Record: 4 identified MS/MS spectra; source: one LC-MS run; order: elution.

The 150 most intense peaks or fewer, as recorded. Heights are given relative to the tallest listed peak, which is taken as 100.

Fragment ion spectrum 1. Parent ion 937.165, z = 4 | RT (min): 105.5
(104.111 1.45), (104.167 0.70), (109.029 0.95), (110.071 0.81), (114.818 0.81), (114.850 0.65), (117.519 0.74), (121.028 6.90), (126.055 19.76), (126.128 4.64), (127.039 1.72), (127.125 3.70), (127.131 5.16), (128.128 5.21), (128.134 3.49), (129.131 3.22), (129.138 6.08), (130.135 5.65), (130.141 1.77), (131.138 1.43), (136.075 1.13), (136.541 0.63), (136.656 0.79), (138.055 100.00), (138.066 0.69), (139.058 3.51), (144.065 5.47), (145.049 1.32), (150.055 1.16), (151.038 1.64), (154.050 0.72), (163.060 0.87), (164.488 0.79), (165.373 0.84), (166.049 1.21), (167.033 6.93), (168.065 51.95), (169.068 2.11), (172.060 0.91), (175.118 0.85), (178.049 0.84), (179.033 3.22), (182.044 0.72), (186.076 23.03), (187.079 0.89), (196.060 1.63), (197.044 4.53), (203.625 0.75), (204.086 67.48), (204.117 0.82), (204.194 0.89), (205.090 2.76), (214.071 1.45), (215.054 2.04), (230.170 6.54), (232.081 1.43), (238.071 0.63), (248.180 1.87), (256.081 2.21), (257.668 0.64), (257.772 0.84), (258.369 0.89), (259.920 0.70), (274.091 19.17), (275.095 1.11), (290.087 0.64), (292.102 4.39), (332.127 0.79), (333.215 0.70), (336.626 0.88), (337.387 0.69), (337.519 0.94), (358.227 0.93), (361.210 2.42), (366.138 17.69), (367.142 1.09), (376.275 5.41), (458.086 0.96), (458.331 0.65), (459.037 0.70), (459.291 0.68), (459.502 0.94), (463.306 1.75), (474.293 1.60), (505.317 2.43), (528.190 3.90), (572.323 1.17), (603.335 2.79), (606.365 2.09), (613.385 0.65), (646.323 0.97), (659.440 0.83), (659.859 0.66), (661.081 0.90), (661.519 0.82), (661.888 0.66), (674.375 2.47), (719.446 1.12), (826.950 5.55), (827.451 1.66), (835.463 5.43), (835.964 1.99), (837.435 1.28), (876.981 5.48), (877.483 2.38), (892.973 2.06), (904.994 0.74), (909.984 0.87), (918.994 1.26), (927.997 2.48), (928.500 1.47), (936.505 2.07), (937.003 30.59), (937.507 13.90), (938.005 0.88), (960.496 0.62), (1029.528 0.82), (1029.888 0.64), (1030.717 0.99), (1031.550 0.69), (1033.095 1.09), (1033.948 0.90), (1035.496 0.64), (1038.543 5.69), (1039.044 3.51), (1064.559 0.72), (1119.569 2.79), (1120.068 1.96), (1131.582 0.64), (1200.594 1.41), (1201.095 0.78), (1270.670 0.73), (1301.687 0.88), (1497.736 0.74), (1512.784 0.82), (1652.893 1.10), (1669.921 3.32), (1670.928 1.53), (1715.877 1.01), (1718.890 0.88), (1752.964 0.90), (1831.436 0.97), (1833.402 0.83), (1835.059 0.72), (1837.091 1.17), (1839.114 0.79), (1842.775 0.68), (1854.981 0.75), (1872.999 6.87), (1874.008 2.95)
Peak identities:
mz,ion
126.128,tag reporter
127.125,tag reporter
127.131,tag reporter
128.128,tag reporter
128.134,tag reporter
129.131,tag reporter
129.138,tag reporter
130.135,tag reporter
130.141,tag reporter
131.138,tag reporter
136.075,Y immonium
138.055,ox HexNAc fragment
139.058,ox HexNAc fragment iso1
144.065,ox HexNAc fragment
168.065,ox HexNAc-2H2O
169.068,ox HexNAc-2H2O iso1
186.076,ox HexNAc-H2O
187.079,ox HexNAc-H2O iso1
204.086,ox HexNAc
205.090,ox HexNAc iso1
230.170,intact tag
274.091,ox NeuAc-H2O
275.095,ox NeuAc-H2O iso1
292.102,ox NeuAc
361.210,b1
366.138,ox HexHexNAc
367.142,ox HexHexNAc iso1
376.275,y1
474.293,b2
505.317,y2
528.190,ox Hex2HexNAc
603.335,b3
606.365,y3
674.375,b4
719.446,y4
835.463,Y0^2
835.964,Y0^2 iso1
837.435,b5
1038.543,Y2^2
1039.044,Y2^2 iso1
1119.569,Y3^2
1120.068,Y3^2 iso1
1200.594,Y4^2
1201.095,Y4^2 iso1
1669.921,Y0
1670.928,Y0 iso1
1872.999,Y1
1874.008,Y1 iso1
Likeliest peptide: [TMT6plex]-MLEAYN[Glycan:HexNAc4Hex6NeuAc1]LTEK[TMT6plex]
Confidence in the match: 0.90
Mods: a TMT 6/10/11-plex tag on the N-terminus, an N-glycan of composition HexNAc4Hex6NeuAc1 on N6 and a TMT 6/10/11-plex tag on K10

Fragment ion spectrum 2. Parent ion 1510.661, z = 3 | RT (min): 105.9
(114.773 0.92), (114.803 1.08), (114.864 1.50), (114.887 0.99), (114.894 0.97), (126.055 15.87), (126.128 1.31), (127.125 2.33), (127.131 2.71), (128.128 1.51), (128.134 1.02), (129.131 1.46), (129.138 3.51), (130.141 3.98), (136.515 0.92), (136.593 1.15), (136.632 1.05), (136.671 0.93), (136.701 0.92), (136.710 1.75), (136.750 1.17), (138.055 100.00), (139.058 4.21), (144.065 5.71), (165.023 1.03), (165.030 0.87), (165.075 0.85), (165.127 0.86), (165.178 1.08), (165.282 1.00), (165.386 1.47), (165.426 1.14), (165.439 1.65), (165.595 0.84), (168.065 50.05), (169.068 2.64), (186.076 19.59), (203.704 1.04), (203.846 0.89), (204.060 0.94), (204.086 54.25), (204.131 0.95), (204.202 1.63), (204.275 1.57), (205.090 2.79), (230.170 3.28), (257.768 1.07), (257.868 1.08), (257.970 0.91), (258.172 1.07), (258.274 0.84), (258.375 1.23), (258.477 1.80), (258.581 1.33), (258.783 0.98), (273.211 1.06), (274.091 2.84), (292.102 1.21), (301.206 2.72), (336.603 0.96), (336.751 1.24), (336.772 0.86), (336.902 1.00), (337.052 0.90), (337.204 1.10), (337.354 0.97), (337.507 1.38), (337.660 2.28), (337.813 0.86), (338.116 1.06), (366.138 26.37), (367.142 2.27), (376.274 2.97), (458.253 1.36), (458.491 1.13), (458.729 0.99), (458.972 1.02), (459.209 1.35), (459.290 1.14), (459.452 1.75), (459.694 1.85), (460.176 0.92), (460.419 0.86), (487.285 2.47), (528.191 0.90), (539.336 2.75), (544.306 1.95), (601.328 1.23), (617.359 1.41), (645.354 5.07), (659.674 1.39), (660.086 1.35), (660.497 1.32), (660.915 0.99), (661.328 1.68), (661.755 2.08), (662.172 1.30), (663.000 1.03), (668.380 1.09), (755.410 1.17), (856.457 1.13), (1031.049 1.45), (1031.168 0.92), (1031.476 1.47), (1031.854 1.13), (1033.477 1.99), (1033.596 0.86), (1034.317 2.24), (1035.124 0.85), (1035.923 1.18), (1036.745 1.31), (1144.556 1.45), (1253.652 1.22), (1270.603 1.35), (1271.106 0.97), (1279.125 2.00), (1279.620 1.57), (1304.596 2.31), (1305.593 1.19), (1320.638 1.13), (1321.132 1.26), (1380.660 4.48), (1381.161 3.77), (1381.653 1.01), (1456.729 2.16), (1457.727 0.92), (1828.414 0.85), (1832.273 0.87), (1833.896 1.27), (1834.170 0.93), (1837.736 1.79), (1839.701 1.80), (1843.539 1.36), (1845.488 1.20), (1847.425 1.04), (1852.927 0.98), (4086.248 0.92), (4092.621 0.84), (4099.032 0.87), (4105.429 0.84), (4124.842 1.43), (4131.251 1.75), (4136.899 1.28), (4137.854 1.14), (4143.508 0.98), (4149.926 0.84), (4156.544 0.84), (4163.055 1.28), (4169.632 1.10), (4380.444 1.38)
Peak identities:
mz,ion
126.128,tag reporter
127.125,tag reporter
127.131,tag reporter
128.128,tag reporter
128.134,tag reporter
129.131,tag reporter
129.138,tag reporter
130.141,tag reporter
138.055,ox HexNAc fragment
139.058,ox HexNAc fragment iso1
144.065,ox HexNAc fragment
168.065,ox HexNAc-2H2O
169.068,ox HexNAc-2H2O iso1
186.076,ox HexNAc-H2O
204.086,ox HexNAc
230.170,intact tag
273.211,a1
301.206,b1
366.138,ox HexHexNAc
367.142,ox HexHexNAc iso1
376.274,y1
459.290,a2
487.285,b2
539.336,y2
544.306,b3
617.359,a4
645.354,b4
668.380,y3
755.410,y4
856.457,y5
1031.476,b7
1144.556,b8
1253.652,y9
1279.125,Y0^2
1279.620,Y0^2 iso1
1304.596,b9
1305.593,b9 iso1
1380.660,Y1^2
1381.161,Y1^2 iso1
1381.653,Y1^2 iso2
Likeliest peptide: [TMT6plex]-AWGTPC[Carbamidomethyl]ELC[Carbamidomethyl]PSVNTSEYK[TMT6plex] with an N-glycan of about 1972 Da, composition not settled, taking the precursor as the M+1 isotope peak
Confidence in the match: 0.90

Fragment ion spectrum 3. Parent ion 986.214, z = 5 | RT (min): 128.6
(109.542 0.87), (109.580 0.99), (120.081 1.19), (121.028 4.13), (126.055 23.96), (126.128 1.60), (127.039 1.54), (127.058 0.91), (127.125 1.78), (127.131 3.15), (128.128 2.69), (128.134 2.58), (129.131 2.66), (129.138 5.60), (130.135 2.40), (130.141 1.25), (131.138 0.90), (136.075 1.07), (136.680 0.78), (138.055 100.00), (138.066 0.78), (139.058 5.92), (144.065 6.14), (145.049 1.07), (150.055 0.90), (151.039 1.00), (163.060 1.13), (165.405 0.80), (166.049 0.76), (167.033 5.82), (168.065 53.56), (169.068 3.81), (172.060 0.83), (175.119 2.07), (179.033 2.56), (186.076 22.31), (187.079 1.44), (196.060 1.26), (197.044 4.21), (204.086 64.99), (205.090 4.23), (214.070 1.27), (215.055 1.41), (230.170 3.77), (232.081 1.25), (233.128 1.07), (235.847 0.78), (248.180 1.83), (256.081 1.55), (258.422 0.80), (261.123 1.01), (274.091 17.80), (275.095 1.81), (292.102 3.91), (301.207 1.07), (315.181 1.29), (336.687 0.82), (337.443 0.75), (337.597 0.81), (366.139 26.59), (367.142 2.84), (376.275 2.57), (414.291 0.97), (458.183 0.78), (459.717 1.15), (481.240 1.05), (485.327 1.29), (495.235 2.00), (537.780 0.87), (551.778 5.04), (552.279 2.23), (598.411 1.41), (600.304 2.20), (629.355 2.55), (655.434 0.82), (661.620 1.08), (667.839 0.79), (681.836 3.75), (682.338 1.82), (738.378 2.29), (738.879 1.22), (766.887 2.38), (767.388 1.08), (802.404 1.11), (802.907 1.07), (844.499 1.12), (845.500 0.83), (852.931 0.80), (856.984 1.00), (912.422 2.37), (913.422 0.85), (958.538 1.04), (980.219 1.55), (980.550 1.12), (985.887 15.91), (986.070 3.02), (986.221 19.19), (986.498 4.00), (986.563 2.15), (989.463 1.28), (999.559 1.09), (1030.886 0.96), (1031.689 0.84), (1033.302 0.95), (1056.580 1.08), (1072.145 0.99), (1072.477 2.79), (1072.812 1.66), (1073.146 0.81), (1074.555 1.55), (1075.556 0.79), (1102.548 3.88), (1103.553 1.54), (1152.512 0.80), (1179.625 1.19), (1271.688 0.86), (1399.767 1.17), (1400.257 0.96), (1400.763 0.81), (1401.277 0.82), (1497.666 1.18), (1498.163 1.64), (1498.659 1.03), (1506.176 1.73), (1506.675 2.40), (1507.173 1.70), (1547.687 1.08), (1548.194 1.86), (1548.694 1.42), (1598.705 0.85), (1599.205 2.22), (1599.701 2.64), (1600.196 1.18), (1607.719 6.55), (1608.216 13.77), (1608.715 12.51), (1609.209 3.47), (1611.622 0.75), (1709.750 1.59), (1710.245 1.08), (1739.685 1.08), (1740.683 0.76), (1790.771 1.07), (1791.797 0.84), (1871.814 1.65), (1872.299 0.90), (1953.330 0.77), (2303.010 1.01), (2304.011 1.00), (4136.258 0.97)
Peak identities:
mz,ion
120.081,F immonium
126.128,tag reporter
127.125,tag reporter
127.131,tag reporter
128.128,tag reporter
128.134,tag reporter
129.131,tag reporter
129.138,tag reporter
130.135,tag reporter
130.141,tag reporter
131.138,tag reporter
136.075,Y immonium
138.055,ox HexNAc fragment
139.058,ox HexNAc fragment iso1
144.065,ox HexNAc fragment
168.065,ox HexNAc-2H2O
169.068,ox HexNAc-2H2O iso1
175.119,y1
186.076,ox HexNAc-H2O
187.079,ox HexNAc-H2O iso1
204.086,ox HexNAc
205.090,ox HexNAc iso1
230.170,intact tag
233.128,PY-28 internal
261.123,PY internal
274.091,ox NeuAc-H2O
275.095,ox NeuAc-H2O iso1
292.102,ox NeuAc
315.181,b4^2
366.139,ox HexHexNAc
367.142,ox HexHexNAc iso1
459.717,b6^2
495.235,b7^2
551.778,b8^2
552.279,b8^2 iso1
600.304,b9^2
629.355,b4
681.836,b10^2
682.338,b10^2 iso1
738.378,b11^2
738.879,b11^2 iso1
766.887,b12^2
767.388,b12^2 iso1
802.404,b13^2
802.907,b13^2 iso1
989.463,b7
1074.555,a8
1075.556,a8 iso1
1102.548,b8
1103.553,b8 iso1
1506.176,Y0^2
1506.675,Y0^2 iso1
1507.173,Y0^2 iso2
1607.719,Y1^2
1608.216,Y1^2 iso1
1608.715,Y1^2 iso2
1609.209,Y1^2 iso3
2303.010,b18
2304.011,b18 iso1
Likeliest peptide: [TMT6plex]-GRADEC[Carbamidomethyl]ALPYLGATC[Carbamidomethyl]YC[Carbamidomethyl]DLFC[Carbamidomethyl]N[Glycan:HexNAc4Hex5NeuAc1]R picked at isotope +2
Confidence in the match: 0.90
Mods: a TMT 6/10/11-plex tag on the N-terminus, carbamidomethylation on C6, carbamidomethylation on C15, carbamidomethylation on C17, carbamidomethylation on C21 and an N-glycan of composition HexNAc4Hex5NeuAc1 on N22

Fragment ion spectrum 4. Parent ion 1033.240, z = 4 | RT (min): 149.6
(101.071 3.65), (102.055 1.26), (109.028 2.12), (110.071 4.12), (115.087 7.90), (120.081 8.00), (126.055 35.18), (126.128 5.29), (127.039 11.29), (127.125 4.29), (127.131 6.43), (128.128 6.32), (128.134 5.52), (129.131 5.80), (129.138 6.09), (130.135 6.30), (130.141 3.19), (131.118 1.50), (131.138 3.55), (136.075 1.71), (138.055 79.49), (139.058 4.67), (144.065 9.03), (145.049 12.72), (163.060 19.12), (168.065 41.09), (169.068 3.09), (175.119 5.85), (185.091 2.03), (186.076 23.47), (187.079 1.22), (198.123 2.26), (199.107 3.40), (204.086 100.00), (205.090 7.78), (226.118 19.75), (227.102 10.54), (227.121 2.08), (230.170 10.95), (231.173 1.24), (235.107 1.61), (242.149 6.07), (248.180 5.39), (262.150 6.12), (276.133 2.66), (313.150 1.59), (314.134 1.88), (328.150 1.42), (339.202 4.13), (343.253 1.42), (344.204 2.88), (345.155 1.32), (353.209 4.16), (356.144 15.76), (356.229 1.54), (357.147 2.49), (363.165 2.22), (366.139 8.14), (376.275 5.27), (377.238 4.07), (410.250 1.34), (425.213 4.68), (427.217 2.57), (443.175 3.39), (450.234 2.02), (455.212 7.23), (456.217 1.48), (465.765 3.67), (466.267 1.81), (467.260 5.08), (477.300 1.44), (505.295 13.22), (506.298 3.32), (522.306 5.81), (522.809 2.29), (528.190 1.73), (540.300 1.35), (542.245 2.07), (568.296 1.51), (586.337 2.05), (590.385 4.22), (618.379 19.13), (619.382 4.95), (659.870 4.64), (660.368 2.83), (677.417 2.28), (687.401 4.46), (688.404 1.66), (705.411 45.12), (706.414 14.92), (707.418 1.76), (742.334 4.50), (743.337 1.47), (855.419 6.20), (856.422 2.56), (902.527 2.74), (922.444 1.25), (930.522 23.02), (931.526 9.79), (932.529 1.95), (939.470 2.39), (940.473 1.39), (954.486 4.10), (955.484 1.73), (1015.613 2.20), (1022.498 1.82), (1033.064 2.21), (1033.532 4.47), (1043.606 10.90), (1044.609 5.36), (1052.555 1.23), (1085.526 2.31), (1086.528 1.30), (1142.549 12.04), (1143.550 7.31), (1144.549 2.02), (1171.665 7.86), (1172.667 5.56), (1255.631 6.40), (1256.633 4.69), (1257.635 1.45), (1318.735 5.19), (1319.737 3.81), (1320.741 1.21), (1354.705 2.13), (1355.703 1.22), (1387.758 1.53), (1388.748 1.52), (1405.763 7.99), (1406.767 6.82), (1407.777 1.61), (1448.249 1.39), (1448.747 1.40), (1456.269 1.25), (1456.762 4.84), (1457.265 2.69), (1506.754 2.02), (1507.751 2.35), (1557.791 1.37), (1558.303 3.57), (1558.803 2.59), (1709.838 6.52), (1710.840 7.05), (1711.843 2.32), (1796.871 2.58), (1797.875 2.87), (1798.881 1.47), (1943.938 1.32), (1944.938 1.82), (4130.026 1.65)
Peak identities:
mz,ion
101.071,Q immonium
102.055,E immonium
120.081,F immonium
126.128,tag reporter
127.125,tag reporter
127.131,tag reporter
128.128,tag reporter
128.134,tag reporter
129.131,tag reporter
129.138,tag reporter
130.135,tag reporter
130.141,tag reporter
131.138,tag reporter
136.075,Y immonium
138.055,ox HexNAc fragment
139.058,ox HexNAc fragment iso1
144.065,ox HexNAc fragment
168.065,ox HexNAc-2H2O
169.068,ox HexNAc-2H2O iso1
175.119,y1
185.091,SP internal
186.076,ox HexNAc-H2O
187.079,ox HexNAc-H2O iso1
198.123,PQ-28 internal
199.107,PE-28 internal
204.086,ox HexNAc
205.090,ox HexNAc iso1
226.118,PQ internal
227.102,PE internal
227.121,PQ internal iso1
230.170,intact tag
231.173,intact tag iso1
235.107,FS internal
242.149,QI internal
262.150,y2
276.133,QF internal
313.150,SPQ internal
314.134,SPE internal
339.202,PQL internal
345.155,QFS-18 internal
356.144,PEE internal
357.147,PEE internal iso1
363.165,QFS internal
366.139,ox HexHexNAc
377.238,b1
425.213,y3
443.175,SPEE internal
455.212,PEEV internal
456.217,PEEV internal iso1
467.260,PQLQ internal
477.300,a2
505.295,b2
506.298,b2 iso1
528.190,ox Hex2HexNAc
568.296,PEEVL internal
590.385,a3
618.379,b3
619.382,b3 iso1
677.417,a4
687.401,b4-18
688.404,b4-18 iso1
705.411,b4
706.414,b4 iso1
707.418,b4 iso2
902.527,a6
922.444,y8-17
930.522,b6
931.526,b6 iso1
932.529,b6 iso2
939.470,y8
940.473,y8 iso1
1015.613,a7
1043.606,b7
1044.609,b7 iso1
1052.555,y9
1171.665,b8
1172.667,b8 iso1
1318.735,b9
1319.737,b9 iso1
1320.741,b9 iso2
1387.758,b10-18
1405.763,b10
1406.767,b10 iso1
1407.777,b10 iso2
1456.269,Y0^2
1456.762,Y0^2 iso1
1457.265,Y0^2 iso2
1506.754,y13
1507.751,y13 iso1
1557.791,Y1^2
1558.303,Y1^2 iso1
1558.803,Y1^2 iso2
Likeliest peptide: [TMT6plex]-FQISPQLQFSPEEVLGMVLN[Glycan:HexNAc2Hex5]YSR picked at isotope +2
Confidence in the match: 0.90
Mods: a TMT 6/10/11-plex tag on the N-terminus and an N-glycan of composition HexNAc2Hex5 on N20

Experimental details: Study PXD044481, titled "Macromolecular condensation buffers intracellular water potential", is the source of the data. Sample source (organism): Mus musculus. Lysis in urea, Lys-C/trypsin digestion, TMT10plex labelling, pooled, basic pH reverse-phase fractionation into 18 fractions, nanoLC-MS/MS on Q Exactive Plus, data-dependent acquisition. Recorded for this sample: material: primary lung fibroblasts; tmt channels: control, hypoosmotic, hyperosmotic, low temperature, high temperature (duplicates) mixed in one run. The peptides come from proteins digested with trypsin. Precursors were fragmented using HCD.